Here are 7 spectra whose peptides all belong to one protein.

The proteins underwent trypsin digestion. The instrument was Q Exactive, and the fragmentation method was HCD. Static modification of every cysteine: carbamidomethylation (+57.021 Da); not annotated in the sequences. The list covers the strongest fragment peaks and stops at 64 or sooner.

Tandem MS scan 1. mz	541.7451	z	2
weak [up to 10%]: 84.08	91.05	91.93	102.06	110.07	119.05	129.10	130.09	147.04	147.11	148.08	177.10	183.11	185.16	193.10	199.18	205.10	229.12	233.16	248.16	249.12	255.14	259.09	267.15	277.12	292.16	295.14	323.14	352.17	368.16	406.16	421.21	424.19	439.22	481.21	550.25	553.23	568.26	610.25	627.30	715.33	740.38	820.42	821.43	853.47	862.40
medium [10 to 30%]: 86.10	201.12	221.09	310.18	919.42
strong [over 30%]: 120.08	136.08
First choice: YGFFEEYK
Chance of being right: 99%
Lower-ranked matches: none found
Identified fragments:
84.08	imm K-NH3
102.06	imm E
120.08	imm F
129.10	y(1)-H2O
130.09	y(1)-NH3
136.08	imm Y
147.11	y(1)
177.10	internal GF-CO
193.10	a(2)
205.10	internal GF
221.09	b(2)
249.12	internal FE-CO
259.09	internal EE
267.15	internal FF-CO
277.12	internal FE
292.16	y(2)-H2O
295.14	internal FF
310.18	y(2)
352.17	internal GFF
368.16	b(3)
406.16	internal FEE
421.21	y(3)-H2O
424.19	internal FFE
439.22	y(3)
481.21	internal GFFE
550.25	y(4)-H2O
553.23	internal FFEE
568.26	y(4)
715.33	y(5)
862.40	y(6)
919.42	y(7)

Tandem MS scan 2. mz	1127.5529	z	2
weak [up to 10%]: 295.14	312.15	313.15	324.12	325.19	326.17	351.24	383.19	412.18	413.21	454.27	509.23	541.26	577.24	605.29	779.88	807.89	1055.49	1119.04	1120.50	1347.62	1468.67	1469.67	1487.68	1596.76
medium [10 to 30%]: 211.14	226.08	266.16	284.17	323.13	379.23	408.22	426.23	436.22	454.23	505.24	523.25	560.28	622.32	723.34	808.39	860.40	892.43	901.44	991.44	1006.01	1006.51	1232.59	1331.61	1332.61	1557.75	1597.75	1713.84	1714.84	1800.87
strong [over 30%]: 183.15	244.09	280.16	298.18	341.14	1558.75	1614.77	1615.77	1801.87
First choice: ENPISVGPLDLQMHYFEHK
Chance of being right: 99%
Lower-ranked matches: none found
Identified fragments:
183.15	internal PI-CO
211.14	internal PI
226.08	b(2)-H2O
244.09	b(2)
266.16	y(2)-H2O
280.16	internal PIS-H2O
284.17	y(2)
298.18	internal PIS
313.15	a(3)
323.13	b(3)-H2O
324.12	b(3)-NH3
325.19	internal NPI
326.17	internal PLD
341.14	b(3)
383.19	internal GPLD
413.21	y(3)
426.23	a(4)
436.22	b(4)-H2O
454.23	b(4)
454.27	internal PISVG
523.25	b(5)-H2O
541.26	b(5)
560.28	y(4)
577.24	internal HYFE
622.32	b(6)-H2O
723.34	y(5)
807.89	y(13)^2
808.39	y(13)^2 iso1
860.40	y(6)
892.43	y(15)-NH3^2
991.44	y(7)
1006.01	y(17)^2
1006.51	y(17)^2 iso1
1119.04	parent-NH3^2
1232.59	y(9)
1347.62	y(10)
1557.75	y(12)
1558.75	y(12) iso1
1596.76	y(13)-H2O
1597.75	y(13)-NH3
1614.77	y(13)
1615.77	y(13) iso1
1713.84	y(14)
1714.84	y(14) iso1
1800.87	y(15)
1801.87	y(15) iso1

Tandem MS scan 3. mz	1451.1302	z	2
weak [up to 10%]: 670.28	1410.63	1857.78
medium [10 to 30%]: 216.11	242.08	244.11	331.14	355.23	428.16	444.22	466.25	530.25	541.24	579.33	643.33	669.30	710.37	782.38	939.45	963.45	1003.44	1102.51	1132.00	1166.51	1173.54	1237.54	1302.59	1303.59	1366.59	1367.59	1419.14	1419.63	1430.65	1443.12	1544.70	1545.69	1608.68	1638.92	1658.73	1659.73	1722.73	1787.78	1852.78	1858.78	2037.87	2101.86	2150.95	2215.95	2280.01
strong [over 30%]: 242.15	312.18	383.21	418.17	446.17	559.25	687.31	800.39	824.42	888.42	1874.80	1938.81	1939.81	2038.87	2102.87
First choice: DSGWIQLYSENNQEAYDNMLM[Oxidation]AHR
Chance of being right: 99%
Lower-ranked matches: none found
Identified fragments:
216.11	internal GW-CO
242.08	b(3)-H2O
242.15	internal IQ
244.11	internal GW
312.18	y(2)
331.14	internal SGW
355.23	internal IQL
383.21	y(3)
418.17	a(4)
428.16	b(4)-H2O
444.22	internal SGWI
446.17	b(4)
466.25	y(4)-CH4SO
530.25	y(4)
541.24	b(5)-H2O
559.25	b(5)
579.33	y(5)-CH4SO
643.33	y(5)
669.30	b(6)-H2O
670.28	b(6)-NH3
687.31	b(6)
710.37	y(6)-CH4SO
782.38	b(7)-H2O
800.39	b(7)
824.42	y(7)-CH4SO
888.42	y(7)
939.45	y(8)-CH4SO
963.45	b(8)
1003.44	y(8)
1102.51	y(9)-CH4SO
1166.51	y(9)
1173.54	y(10)-CH4SO
1237.54	y(10)
1302.59	y(11)-CH4SO
1303.59	y(11)-CH4SO iso1
1366.59	y(11)
1367.59	y(11) iso1
1419.14	parent-CH4SO^2
1419.63	parent-CH4SO^2 iso1
1430.65	y(12)-CH4SO
1544.70	y(13)-CH4SO
1608.68	y(13)
1658.73	y(14)-CH4SO
1659.73	y(14)-CH4SO iso1
1722.73	y(14)
1787.78	y(15)-CH4SO
1874.80	y(16)-CH4SO
1938.81	y(16)
1939.81	y(16) iso1
2037.87	y(17)-CH4SO
2038.87	y(17)-CH4SO iso1
2101.86	y(17)
2102.87	y(17) iso1
2150.95	y(18)-CH4SO

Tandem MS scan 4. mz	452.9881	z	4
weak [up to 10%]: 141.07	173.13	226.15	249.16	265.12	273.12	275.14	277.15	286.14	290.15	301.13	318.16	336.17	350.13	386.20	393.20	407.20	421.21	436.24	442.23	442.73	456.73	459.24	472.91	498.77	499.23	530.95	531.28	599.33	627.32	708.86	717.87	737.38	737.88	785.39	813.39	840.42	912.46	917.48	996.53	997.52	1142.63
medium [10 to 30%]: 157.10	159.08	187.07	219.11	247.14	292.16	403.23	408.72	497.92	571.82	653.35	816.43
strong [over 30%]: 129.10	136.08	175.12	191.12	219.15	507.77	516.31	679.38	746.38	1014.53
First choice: AFVGEYKPTHYLLDR
Chance of being right: 99%
Lower-ranked matches: none found
Identified fragments:
129.10	internal VG-CO
136.08	imm Y
157.10	internal VG
159.08	internal GE-CO
175.12	y(1)
187.07	internal GE
191.12	a(2)
219.11	b(2)
219.15	internal FV-CO
226.15	internal KP
247.14	internal FV
249.16	internal YL-CO
273.12	y(2)-NH3
277.15	internal YL
286.14	internal VGE
290.15	y(2)
292.16	internal YK
301.13	internal HY
318.16	internal PTH-H2O
336.17	internal PTH
350.13	internal GEY
386.20	y(3)-NH3
403.23	y(3)
408.72	y(6)^2
421.21	internal EYK
459.24	y(7)^2
497.92	y(12)^3
498.77	y(8)-H2O^2
499.23	internal PTHY
507.77	y(8)^2
516.31	y(4)
530.95	y(13)^3
531.28	y(13)^3 iso1
571.82	y(9)^2
653.35	y(10)^2
679.38	y(5)
708.86	y(11)-H2O^2
717.87	y(11)^2
737.38	y(12)-H2O^2
737.88	y(12)-NH3^2
746.38	y(12)^2
816.43	y(6)
917.48	y(7)
996.53	y(8)-H2O
997.52	y(8)-H2O iso1
1014.53	y(8)
1142.63	y(9)

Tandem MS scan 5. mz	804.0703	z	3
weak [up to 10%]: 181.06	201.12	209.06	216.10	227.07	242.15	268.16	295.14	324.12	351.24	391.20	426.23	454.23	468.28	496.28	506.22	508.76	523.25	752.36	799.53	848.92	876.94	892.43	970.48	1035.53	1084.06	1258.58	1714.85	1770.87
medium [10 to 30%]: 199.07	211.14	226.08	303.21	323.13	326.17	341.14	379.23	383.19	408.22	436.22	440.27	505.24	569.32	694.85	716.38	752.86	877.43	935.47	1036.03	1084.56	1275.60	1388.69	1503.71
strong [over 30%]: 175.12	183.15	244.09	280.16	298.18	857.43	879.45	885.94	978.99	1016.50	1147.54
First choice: ENPISVGPLDLQMHYFEHKR
Chance of being right: 99%
Lower-ranked matches: none found
Identified fragments:
175.12	y(1)
183.15	internal PI-CO
201.12	internal IS
211.14	internal PI
216.10	a(2)
226.08	b(2)-H2O
227.07	b(2)-NH3
242.15	internal LQ
244.09	b(2)
268.16	internal GPL
280.16	internal PIS-H2O
298.18	internal PIS
303.21	y(2)
323.13	b(3)-H2O
324.12	b(3)-NH3
326.17	internal PLD
341.14	b(3)
383.19	internal GPLD
426.23	a(4)
436.22	b(4)-H2O
440.27	y(3)
454.23	b(4)
508.76	y(7)^2
523.25	b(5)-H2O
569.32	y(4)
694.85	y(10)^2
716.38	y(5)
752.36	y(11)^2
752.86	y(11)^2 iso1
848.92	y(13)-NH3^2
857.43	y(13)^2
876.94	y(14)-H2O^2
877.43	y(14)-NH3^2
879.45	y(6)
885.94	y(14)^2
935.47	y(15)^2
970.48	y(16)-NH3^2
978.99	y(16)^2
1016.50	y(7)
1035.53	y(17)^2
1036.03	y(17)^2 iso1
1084.06	y(18)^2
1084.56	y(18)^2 iso1
1147.54	y(8)
1258.58	y(9)-NH3
1275.60	y(9)
1388.69	y(10)
1503.71	y(11)
1770.87	y(14)

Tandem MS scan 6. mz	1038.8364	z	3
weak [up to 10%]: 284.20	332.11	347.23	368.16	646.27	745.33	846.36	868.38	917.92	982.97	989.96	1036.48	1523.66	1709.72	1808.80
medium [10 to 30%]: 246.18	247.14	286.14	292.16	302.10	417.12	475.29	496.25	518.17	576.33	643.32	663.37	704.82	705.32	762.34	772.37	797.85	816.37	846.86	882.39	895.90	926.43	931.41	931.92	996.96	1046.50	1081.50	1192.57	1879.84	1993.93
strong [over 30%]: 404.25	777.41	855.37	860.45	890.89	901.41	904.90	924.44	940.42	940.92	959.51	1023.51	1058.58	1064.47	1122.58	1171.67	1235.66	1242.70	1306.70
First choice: KYGFFEEYKTDDADVAIVVM[Oxidation]NSTAGTVK
Chance of being right: 99%
Lower-ranked matches: none found
Identified fragments:
246.18	y(2)
284.20	internal VAI
286.14	internal ADV
292.16	b(2)
302.10	internal DDA
332.11	internal TDD
347.23	y(3)
368.16	internal YGF
404.25	y(4)
417.12	internal DDAD
475.29	y(5)
496.25	b(4)
576.33	y(6)
643.32	b(5)
663.37	y(7)
704.82	b(11)^2
705.32	b(11)^2 iso1
762.34	b(12)^2
772.37	b(6)
777.41	y(8)
797.85	b(13)^2
846.36	b(14)-H2O^2
846.86	b(14)-NH3^2
855.37	b(14)^2
860.45	y(9)-CH4SO
895.90	b(15)-H2O^2
901.41	b(7)
904.90	b(15)^2
924.44	y(9)
931.41	b(16)-H2O^2
931.92	b(16)-H2O^2 iso1
940.42	b(16)^2
940.92	b(16)^2 iso1
959.51	y(10)-CH4SO
996.96	b(17)^2
1023.51	y(10)
1036.48	a(8)
1046.50	b(18)^2
1058.58	y(11)-CH4SO
1064.47	b(8)
1122.58	y(11)
1171.67	y(12)-CH4SO
1192.57	b(9)
1235.66	y(12)
1242.70	y(13)-CH4SO
1306.70	y(13)
1523.66	b(12)
1709.72	b(14)
1808.80	b(15)
1879.84	b(16)

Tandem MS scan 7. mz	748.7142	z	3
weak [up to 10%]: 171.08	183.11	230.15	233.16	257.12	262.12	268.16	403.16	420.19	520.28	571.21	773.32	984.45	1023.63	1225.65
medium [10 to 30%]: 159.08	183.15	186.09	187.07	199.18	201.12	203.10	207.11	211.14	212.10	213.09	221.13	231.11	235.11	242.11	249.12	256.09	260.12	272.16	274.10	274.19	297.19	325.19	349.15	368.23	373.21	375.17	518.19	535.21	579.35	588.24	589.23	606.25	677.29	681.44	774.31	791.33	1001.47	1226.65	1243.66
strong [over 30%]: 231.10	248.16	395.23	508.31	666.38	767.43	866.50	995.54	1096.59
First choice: ADSFNAAGGPLFTEVTSALFTK
Chance of being right: 99%
Lower-ranked matches: none found
Identified fragments:
159.08	a(2)
183.11	internal VT-H2O
183.15	internal PL-CO
186.09	internal NA
187.07	b(2)
201.12	internal VT
203.10	internal TE-CO
207.11	internal SF-CO
211.14	internal PL
212.10	internal GGP
213.09	internal TE-H2O
221.13	internal FT-CO
230.15	y(2)-H2O
231.10	internal TE
231.11	internal FT-H2O
235.11	internal SF
242.11	internal TSA-H2O
248.16	y(2)
249.12	internal FT
256.09	b(3)-H2O
257.12	internal NAA
260.12	internal TSA
262.12	internal FN
268.16	internal GPL
272.16	internal SAL
274.10	b(3)
325.19	internal GGPL
349.15	internal SFN
373.21	internal TSAL
395.23	y(3)
403.16	b(4)-H2O
420.19	internal SFNA
508.31	y(4)
518.19	b(5)-NH3
535.21	b(5)
579.35	y(5)
588.24	b(6)-H2O
589.23	b(6)-NH3
606.25	b(6)
666.38	y(6)
677.29	b(7)
767.43	y(7)
773.32	b(9)-H2O
774.31	b(9)-NH3
791.33	b(9)
866.50	y(8)
984.45	b(11)-NH3
995.54	y(9)
1001.47	b(11)
1096.59	y(10)
1225.65	y(11)-H2O
1226.65	y(11)-H2O iso1
1243.66	y(11)

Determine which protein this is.
Pyruvate flavodoxin/ferredoxin oxidoreductase domain protein (Cthe_2392, A3DI15, Acetivibrio thermocellus).

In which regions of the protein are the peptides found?
DSGWIQLYSENNQEAYDNMLMAHR (129-152), AFVGEYKPTHYLLDR (189-203), ENPISVGPLDLQMHYFEHK (204-222), ENPISVGPLDLQMHYFEHKR (204-223), KYGFFEEYKTDDADVAIVVMNSTAGTVK (250-277), YGFFEEYK (251-258), ADSFNAAGGPLFTEVTSALFTK (322-343).

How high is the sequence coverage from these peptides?
109 of 394 amino acid residues (28%).